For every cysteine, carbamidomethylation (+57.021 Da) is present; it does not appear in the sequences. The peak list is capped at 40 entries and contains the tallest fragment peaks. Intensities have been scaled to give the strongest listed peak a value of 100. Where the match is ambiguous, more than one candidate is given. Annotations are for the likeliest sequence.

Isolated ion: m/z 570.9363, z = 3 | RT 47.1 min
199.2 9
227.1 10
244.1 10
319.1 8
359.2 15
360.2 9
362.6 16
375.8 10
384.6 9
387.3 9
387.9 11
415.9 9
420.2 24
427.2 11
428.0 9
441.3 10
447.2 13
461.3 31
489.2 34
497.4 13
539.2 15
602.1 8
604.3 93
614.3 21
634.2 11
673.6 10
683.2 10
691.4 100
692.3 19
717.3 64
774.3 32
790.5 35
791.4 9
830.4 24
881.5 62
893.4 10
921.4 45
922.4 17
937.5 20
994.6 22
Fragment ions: 244.1 = y(2)-H2O, 319.1 = y(3), 387.9 = b(6)++, 420.2 = y(4), 461.3 = b(7)++, 539.2 = b(9)++, 614.3 = b(5), 634.2 = y(6), 691.4 = y(7), 692.3 = y(7) isotope, 774.3 = b(6), 790.5 = y(8), 921.4 = b(7), 922.4 = b(7) isotope, 937.5 = y(9)
Peptide matches:
  ERCPACFVGTITGDK	99%
Modified residues: only the fixed ones
Calculated monoisotopic mass: 1709.7865 Da
Precursor error: +0.3 ppm
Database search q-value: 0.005
From protein: Phosphoribosylformylglycinamidine synthase (Pfas, Q5SUR0)
Location: 582-596
Protein's organism: Mus musculus
Observed mass: 1709.787 Da
Stretches of unproven order: E1-A5, T10-I11, G13-K15

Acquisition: This sample is of Mus musculus origin. Recorded for this sample: material: oncogene-expressing (E1A, HRas G12V) mouse embryonic fibroblasts; genotype: control shRNA (Renilla); medium: DMEM with 10% FBS. Proteolysis was carried out with trypsin. The measurements used Orbitrap Eclipse as the mass spectrometer and HCD for fragmentation. The fragment scans are low resolution (about ±0.5 m/z).